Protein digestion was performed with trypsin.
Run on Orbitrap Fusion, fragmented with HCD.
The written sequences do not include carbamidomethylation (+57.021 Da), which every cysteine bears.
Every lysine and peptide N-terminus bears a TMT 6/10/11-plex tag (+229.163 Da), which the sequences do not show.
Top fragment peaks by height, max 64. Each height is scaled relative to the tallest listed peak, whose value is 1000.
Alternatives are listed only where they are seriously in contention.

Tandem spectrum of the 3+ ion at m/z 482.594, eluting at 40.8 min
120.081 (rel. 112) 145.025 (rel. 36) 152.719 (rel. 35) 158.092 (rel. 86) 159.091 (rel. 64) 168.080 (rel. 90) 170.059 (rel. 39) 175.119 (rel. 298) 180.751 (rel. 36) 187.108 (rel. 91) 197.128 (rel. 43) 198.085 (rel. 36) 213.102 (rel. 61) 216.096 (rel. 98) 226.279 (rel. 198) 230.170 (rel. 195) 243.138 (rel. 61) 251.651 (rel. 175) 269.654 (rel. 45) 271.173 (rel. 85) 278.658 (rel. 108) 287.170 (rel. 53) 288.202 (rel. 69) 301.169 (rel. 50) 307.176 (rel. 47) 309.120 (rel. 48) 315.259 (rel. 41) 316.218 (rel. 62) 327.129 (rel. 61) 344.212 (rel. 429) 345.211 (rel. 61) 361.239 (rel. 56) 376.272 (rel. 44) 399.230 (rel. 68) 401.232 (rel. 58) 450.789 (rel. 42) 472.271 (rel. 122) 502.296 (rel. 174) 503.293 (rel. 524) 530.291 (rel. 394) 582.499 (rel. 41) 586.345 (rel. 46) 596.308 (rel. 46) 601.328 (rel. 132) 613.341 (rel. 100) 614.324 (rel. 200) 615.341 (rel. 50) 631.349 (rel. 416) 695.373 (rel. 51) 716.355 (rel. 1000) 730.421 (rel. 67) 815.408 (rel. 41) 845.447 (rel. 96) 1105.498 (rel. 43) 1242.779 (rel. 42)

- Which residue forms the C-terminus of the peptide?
  Arginine (R)

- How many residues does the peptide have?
  Number of residues: 10.

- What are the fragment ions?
  y1 +R: 175.119
y2 +L: 288.202
y4 +SQ: 503.293
y5 +Q: 631.349
y6 +V: 730.421
y7 +D: 845.447
b1 +N: 344.212
b2 +W: 530.291
b3 +A: 601.328
b4 +D: 716.355
y1-NH3: 158.092
y2-NH3: 271.173
y3-NH3: 399.230
y5-H2O: 613.341
y5-NH3: 614.324
y5-H2O++: 307.176
a1: 316.218
a2: 502.296
int. QS-H2O: 198.085
int. QS: 216.096
immonium W: 159.091
cleaved tag: 230.170

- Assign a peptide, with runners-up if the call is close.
  1) NWADVQSQLR, 99%

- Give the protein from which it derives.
  Protein transport protein Sec23B (SEC23B, Q15437), residues 504 to 513.